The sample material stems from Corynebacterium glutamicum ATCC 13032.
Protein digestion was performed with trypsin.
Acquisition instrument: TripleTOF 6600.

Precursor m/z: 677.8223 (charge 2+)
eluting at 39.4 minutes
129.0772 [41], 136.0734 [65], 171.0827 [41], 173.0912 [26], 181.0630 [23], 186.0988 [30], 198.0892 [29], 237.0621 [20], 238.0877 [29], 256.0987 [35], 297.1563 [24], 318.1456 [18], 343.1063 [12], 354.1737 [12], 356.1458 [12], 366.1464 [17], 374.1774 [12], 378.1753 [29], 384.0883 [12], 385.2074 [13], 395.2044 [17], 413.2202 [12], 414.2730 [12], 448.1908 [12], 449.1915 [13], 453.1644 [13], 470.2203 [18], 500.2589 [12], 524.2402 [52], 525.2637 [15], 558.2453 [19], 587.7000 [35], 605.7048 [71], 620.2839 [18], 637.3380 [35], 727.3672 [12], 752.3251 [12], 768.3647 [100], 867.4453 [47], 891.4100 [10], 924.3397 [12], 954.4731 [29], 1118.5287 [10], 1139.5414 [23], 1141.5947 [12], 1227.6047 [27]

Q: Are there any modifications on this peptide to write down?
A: No modifications to list.

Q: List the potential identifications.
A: QSGQSVMLEYGR (confident, 99%)

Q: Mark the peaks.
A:
ion	m/z
y3 +YGR	395.20
y4 +E	524.24
y5 +L	637.34
y6 +M	768.36
y7 +V	867.45
y8 +S	954.47
y10 +GQ	1139.54
y3-NH3	378.18
b2-H2O	198.09
int(MLE)	374.18
immonium Y	136.07

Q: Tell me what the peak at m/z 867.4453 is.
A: Ion y7 is the peak at m/z 867.4453: the last 7 residues (VMLEYGR), charge 1+.

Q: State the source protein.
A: Hypothetical membrane protein (Cgl0187, Q8NTW5), residues 949 to 960.